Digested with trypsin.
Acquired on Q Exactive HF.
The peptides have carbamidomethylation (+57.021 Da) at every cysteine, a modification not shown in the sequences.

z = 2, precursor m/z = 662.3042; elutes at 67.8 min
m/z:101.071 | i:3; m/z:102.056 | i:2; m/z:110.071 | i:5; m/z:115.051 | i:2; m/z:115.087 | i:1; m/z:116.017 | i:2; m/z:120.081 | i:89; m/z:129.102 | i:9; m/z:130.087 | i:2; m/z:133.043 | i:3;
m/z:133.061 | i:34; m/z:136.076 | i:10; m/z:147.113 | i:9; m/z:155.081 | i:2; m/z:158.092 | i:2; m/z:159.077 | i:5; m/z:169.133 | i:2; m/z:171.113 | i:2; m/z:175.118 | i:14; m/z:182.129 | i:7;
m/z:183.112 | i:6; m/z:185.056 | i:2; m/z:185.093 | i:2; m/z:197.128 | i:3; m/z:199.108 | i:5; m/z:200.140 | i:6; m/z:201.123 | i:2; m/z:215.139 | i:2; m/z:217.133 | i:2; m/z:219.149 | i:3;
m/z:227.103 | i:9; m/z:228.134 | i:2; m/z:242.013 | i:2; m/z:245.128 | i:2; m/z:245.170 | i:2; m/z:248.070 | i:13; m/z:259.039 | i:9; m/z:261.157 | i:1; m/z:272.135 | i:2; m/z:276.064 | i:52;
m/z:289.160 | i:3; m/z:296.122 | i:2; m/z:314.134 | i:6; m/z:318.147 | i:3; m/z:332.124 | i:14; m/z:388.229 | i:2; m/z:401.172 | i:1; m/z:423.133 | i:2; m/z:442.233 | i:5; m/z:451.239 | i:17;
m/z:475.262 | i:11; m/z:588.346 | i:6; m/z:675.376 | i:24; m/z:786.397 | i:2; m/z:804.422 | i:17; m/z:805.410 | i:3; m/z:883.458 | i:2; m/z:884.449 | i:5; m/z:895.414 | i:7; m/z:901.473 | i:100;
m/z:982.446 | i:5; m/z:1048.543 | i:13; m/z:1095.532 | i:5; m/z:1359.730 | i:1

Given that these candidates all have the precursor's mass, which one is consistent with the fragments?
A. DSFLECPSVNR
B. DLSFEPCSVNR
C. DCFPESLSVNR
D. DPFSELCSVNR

C, which is DCFPESLSVNR. Matched fragment ions of the b and y series: 4 for A, 5 for B, 12 for C and 5 for D.

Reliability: near certain
Annotation: 102.056: imm E | 120.081: imm F | 133.043: imm C(cam) | 158.092: y1-17 | 175.118: y1 | 183.112: SL-18 internal | 199.108: PE-28 internal | 201.123: SL internal | 217.133: FP-28 internal | 227.103: PE internal | 245.128: FP internal | 248.070: a2 | 272.135: y2-17 | 276.064: b2 | 289.160: y2 | 296.122: PES-18 internal | 314.134: PES internal | 388.229: y3 | 423.133: b3 | 442.233: y8-18^2 | 451.239: y8^2 | 475.262: y4 | 588.346: y5 | 675.376: y6 | 804.422: y7 | 883.458: y8-18 | 884.449: y8-17 | 901.473: y8 | 1048.543: y9